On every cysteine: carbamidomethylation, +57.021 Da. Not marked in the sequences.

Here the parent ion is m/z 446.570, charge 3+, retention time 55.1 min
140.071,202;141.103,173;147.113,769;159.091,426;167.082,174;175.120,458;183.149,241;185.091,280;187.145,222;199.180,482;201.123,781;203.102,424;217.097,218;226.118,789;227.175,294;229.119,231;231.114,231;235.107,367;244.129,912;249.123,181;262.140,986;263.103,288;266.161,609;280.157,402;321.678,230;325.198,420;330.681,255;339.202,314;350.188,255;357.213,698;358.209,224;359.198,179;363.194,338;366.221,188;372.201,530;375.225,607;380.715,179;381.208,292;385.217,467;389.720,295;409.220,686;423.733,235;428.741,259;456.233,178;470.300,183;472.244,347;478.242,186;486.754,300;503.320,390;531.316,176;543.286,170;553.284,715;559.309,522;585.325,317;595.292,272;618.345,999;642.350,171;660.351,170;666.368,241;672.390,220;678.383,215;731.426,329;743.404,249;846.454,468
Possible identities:
1. RVEIGSTWYAR	0.95
Molecular formula: C60H92N18O17
Theoretical neutral mass: 1336.6888 Da
Protein: N-acetyltransferase (GCN5-related) (Rmet_0985, Q1LPQ5)
Protein positions: 94-104
Species: Cupriavidus metallidurans
Precursor neutral mass: 1336.688 Da
Fragment annotation: 175.120 (y1), 409.220 (y3), 595.292 (y4), 385.217 (b3), 642.350 (b6), 321.678 (b6^2+), 743.404 (b7), 372.201 (b7^2+), 363.194 (b7-18^2+), 456.233 (b8-18^2+), 159.091 (Imm-W)

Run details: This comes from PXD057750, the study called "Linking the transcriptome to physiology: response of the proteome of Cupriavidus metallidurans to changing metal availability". Source organism: Cupriavidus metallidurans CH34. Sample details: medium: Tris-buffered mineral salt medium with sodium gluconate. Peptides were produced with trypsin as the protease. Instrument and fragmentation method: Orbitrap Exploris 480, HCD.